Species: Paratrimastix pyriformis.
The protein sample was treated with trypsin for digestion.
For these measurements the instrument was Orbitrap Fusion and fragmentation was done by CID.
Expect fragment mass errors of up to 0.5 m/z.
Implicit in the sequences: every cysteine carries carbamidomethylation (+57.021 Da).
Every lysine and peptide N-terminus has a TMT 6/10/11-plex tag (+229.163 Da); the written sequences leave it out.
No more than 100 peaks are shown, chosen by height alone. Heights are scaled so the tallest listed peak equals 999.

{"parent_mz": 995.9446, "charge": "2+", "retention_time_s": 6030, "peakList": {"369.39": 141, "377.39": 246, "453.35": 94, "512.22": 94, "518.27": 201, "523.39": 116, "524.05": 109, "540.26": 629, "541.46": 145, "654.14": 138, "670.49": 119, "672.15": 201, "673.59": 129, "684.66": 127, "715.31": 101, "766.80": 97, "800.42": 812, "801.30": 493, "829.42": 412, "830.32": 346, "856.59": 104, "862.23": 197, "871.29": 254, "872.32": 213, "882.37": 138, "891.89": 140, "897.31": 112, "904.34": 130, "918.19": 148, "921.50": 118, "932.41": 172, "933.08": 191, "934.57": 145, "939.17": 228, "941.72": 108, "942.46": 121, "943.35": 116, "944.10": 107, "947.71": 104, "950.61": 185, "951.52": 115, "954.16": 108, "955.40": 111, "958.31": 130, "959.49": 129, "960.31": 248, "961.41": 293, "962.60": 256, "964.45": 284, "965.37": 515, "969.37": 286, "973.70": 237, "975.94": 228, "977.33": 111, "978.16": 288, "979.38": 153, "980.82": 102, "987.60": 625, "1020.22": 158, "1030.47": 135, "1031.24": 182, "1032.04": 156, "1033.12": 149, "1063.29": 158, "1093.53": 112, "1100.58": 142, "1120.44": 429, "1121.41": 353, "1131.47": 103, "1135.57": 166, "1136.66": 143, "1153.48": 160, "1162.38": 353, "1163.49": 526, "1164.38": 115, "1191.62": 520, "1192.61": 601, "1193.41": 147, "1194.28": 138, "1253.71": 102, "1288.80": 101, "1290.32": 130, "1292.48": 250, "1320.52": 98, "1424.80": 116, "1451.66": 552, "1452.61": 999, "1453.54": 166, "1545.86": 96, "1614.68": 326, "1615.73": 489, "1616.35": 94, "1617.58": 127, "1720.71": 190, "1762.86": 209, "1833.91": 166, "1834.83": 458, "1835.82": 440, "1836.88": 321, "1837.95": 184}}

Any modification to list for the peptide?
None to report.

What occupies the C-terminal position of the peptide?
R = arginine.

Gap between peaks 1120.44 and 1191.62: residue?
The observed gap, 71.18, agrees with the residue mass of alanine (A), 71.04.

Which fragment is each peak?
377.39 b1, 540.26 y5 or b2, 800.42 y7, 801.30 y7 isotope, 829.42 b4, 932.41 a5, 942.46 b5-H2O, 960.31 b5, 1120.44 b6, 1121.41 b6 isotope, 1162.38 y10, 1191.62 b7, 1451.66 y12 or b9, 1614.68 y13

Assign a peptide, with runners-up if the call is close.
FYCEMCAPYPGNPR (confidence 99%)

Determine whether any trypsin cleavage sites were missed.
The peptide contains none.

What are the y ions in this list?
y7, y10 and y13.